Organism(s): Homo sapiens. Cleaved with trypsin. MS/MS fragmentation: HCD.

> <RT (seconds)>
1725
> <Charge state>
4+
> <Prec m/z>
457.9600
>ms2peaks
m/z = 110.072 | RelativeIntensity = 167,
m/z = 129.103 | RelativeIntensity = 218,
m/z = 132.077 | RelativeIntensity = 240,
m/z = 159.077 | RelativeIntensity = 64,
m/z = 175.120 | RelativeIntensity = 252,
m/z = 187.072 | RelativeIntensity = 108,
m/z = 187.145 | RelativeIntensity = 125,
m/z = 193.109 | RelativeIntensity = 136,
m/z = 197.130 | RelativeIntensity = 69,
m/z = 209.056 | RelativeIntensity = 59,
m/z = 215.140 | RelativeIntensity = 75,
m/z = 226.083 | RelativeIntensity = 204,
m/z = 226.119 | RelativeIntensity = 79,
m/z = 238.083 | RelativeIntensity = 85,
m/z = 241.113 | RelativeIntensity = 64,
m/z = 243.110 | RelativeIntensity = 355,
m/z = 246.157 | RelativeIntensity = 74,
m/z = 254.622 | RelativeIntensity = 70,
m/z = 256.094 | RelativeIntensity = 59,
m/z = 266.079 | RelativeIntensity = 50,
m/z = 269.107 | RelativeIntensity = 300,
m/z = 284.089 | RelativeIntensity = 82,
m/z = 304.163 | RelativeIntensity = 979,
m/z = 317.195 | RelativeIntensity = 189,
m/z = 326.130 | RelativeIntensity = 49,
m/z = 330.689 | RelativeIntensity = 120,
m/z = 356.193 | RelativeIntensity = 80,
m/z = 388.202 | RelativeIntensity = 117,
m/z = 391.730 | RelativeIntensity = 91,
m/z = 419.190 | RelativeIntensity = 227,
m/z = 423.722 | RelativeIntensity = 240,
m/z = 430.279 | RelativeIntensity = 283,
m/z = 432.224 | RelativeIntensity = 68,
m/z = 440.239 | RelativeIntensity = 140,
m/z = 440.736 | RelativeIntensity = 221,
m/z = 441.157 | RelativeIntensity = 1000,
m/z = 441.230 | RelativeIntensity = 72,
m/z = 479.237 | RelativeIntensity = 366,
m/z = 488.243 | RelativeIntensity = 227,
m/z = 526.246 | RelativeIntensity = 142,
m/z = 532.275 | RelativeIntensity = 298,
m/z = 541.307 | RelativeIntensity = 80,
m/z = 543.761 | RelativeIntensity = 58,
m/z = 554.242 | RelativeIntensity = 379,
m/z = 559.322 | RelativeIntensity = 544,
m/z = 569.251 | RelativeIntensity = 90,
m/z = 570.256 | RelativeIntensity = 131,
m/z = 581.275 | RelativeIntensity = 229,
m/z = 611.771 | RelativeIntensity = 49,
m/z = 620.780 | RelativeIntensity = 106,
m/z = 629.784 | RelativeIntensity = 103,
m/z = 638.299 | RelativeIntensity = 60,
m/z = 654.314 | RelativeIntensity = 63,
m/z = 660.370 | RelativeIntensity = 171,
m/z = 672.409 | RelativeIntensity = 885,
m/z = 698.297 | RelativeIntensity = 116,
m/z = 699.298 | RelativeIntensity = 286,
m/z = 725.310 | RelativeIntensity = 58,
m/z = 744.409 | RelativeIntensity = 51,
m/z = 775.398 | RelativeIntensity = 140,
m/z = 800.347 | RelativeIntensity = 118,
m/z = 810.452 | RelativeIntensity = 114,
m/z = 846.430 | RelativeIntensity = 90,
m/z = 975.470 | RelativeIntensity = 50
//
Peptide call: HMGDLNGEEADKLDER
Assignment confidence: 0.99
Formula: C73H117N23O30S
Explained intensity: 51%
Bonds covered: 14 of 15
Order not shown by the fragments: H1-M2
Peak annotations:
m/z 175.120: y1
m/z 304.163: y2
m/z 419.190: y3
m/z 532.275: y4
m/z 660.370: y5
m/z 330.689: y5^2
m/z 775.398: y6
m/z 388.202: y6^2
m/z 846.430: y7
m/z 423.722: y7^2
m/z 975.470: y8
m/z 488.243: y8^2
m/z 581.275: y10^2
m/z 638.299: y11^2
m/z 269.107: b2
m/z 326.130: b3
m/z 441.157: b4
m/z 554.242: b5
m/z 725.310: b7
m/z 479.237: y8-18^2
m/z 543.761: y9-18^2
m/z 629.784: y11-17^2
m/z 241.113: a2
m/z 526.246: a5
m/z 159.077: internal-GE-28
m/z 187.072: internal-GE
m/z 110.072: imm(H)